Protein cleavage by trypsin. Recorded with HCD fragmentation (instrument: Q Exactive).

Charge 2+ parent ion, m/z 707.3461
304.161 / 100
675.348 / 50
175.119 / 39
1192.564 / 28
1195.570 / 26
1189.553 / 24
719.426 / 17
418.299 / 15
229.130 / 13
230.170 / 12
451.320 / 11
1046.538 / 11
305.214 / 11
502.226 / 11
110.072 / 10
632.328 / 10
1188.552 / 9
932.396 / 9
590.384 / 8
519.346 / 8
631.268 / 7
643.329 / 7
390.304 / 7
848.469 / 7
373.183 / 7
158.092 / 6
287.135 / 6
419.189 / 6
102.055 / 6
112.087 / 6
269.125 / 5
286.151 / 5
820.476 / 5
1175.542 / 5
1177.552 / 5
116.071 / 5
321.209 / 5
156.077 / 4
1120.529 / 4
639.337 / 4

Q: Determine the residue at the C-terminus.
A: R = arginine.

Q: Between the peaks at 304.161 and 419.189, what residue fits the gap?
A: Measured gap 115.028 versus residue mass 115.027: a match to aspartate (D).

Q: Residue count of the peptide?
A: The peptide has 9 residues.

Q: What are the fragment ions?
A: {"102.055": "E immonium", "112.087": "R-NH3 immonium", "158.092": "y1-NH3", "175.119": "y1", "286.151": "y2-H2O", "287.135": "y2-NH3", "304.161": "y2", "305.214": "cleaved tag", "390.304": "a1", "418.299": "b1", "419.189": "y3", "502.226": "y4-CH4SO", "519.346": "b2", "590.384": "b3", "631.268": "y5-CH4SO", "675.348": "precursor-CH4SO++", "719.426": "b4", "820.476": "a5", "848.469": "b5", "932.396": "y8-CH4SO", "1046.538": "b7-CH4SO"}

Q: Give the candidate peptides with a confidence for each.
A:
  (+304.21)-LTAEEM(+15.99)DER | very high, 99%

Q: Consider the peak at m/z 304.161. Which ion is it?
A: m/z 304.161 is assigned as y2, that is, the last 2 residues (ER), charge 1+.

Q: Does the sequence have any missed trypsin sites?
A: None were missed.